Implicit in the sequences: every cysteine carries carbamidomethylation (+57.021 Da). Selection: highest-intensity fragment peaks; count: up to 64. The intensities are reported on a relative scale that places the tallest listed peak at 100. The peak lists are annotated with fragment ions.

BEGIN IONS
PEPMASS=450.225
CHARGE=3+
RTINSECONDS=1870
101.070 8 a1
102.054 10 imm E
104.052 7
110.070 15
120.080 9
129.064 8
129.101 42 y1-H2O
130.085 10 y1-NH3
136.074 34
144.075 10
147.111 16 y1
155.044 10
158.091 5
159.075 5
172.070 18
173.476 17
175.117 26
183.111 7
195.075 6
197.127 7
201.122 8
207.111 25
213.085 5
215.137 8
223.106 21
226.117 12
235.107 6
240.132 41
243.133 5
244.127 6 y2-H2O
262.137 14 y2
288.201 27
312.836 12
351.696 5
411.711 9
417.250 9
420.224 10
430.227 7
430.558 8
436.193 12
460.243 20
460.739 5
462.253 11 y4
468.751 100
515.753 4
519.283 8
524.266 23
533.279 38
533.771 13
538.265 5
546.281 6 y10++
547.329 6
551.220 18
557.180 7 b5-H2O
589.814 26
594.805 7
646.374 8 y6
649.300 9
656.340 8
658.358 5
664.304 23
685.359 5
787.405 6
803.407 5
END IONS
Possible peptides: {"QESDDKIASLDK": "90%"}
Molecular formula: C55H93N15O24; Monoisotopic mass: 1347.6518 Da; Cleavages seen: 5 of 11; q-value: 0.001; Observed mass: 1347.653 Da

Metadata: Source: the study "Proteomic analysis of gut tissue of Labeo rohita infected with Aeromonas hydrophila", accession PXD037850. Sampled organism(s): Labeo rohita. The sample: material: intestine tissue; treatment: vehicle (PBS injection); time: 48 hours post infection. Cleavage enzyme: trypsin. The peptide ions were fragmented by HCD; the mass spectrometer was Orbitrap Fusion.